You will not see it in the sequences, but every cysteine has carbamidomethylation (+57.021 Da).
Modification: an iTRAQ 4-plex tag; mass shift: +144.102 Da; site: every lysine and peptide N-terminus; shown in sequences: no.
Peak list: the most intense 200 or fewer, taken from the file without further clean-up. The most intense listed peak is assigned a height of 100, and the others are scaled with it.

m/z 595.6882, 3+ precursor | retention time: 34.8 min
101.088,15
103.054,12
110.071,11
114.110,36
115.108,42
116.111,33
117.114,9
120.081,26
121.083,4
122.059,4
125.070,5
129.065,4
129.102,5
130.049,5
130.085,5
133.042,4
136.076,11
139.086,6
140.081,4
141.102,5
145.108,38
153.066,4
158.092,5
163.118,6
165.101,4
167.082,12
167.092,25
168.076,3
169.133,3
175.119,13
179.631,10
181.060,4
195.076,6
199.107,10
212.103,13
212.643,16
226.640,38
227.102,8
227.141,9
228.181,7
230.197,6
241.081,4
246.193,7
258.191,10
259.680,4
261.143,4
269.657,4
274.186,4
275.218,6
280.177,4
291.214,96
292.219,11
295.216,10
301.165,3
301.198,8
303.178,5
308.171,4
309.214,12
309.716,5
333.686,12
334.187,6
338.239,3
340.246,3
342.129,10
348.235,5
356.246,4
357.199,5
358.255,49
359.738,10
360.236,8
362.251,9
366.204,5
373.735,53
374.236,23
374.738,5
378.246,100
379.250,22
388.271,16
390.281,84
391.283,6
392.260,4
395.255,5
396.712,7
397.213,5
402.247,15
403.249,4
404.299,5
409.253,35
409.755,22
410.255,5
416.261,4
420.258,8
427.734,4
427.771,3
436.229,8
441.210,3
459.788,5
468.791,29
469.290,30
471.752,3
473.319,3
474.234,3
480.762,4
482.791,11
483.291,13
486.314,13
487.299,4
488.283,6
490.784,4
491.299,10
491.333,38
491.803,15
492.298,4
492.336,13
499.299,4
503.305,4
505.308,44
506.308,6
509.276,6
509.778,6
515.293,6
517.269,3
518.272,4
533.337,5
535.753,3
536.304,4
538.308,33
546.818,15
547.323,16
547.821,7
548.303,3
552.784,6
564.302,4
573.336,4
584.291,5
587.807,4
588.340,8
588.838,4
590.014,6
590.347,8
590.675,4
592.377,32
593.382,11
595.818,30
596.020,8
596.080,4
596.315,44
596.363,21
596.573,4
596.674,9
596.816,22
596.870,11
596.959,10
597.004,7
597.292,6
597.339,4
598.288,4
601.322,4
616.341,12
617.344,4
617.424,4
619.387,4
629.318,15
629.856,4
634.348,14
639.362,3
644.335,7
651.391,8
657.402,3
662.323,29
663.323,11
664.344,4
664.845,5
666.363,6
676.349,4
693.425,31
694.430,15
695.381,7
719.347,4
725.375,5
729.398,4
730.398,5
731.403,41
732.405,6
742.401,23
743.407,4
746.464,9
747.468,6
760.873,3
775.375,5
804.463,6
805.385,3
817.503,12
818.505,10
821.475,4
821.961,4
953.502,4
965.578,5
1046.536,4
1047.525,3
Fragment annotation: {"114.110": "tag reporter", "115.108": "tag reporter", "116.111": "tag reporter", "117.114": "tag reporter", "120.081": "immonium F", "121.083": "immonium F isotope", "145.108": "whole tag", "259.680": "b2++", "274.186": "y1-NH3", "291.214": "y1", "292.219": "y1 isotope", "309.214": "b3++", "309.716": "b3++ isotope", "360.236": "y2-H2O", "373.735": "b4++", "374.236": "b4++ isotope", "374.738": "b4++ 2nd isotope", "378.246": "y2", "379.250": "y2 isotope", "409.253": "b5++", "409.755": "b5++ isotope", "410.255": "b5++ 2nd isotope", "473.319": "y3-H2O", "482.791": "b6++", "483.291": "b6++ isotope", "491.333": "y3", "492.336": "y3 isotope", "538.308": "b7-NH3++", "546.818": "b7++", "547.323": "b7++ isotope", "547.821": "b7++ 2nd isotope", "588.340": "b8-H2O++", "588.838": "b8-H2O++ isotope", "590.014": "parent-NH3+++", "590.347": "parent-NH3+++ isotope", "592.377": "y4", "593.382": "y4 isotope", "617.424": "b3", "634.348": "y10++", "693.425": "y5", "694.430": "y5 isotope", "746.464": "b4", "747.468": "b4 isotope", "804.463": "y6-NH3", "817.503": "b5", "818.505": "b5 isotope"}
Candidate peptides:
* TKVEAFQTTISK, 99%
Modified residues: only the fixed ones | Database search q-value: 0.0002 | Protein's organism: Homo sapiens | Neutral mass: 1784.043 Da

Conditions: The specimen is from Homo sapiens. Recorded for this sample: material: brain vessel tissue; groups in itraq mix: control and three intracranial aneurysm subgroups (pooled). The protein sample was treated with trypsin for digestion. The mass spectrometer used was LTQ Orbitrap, with HCD as the fragmentation method.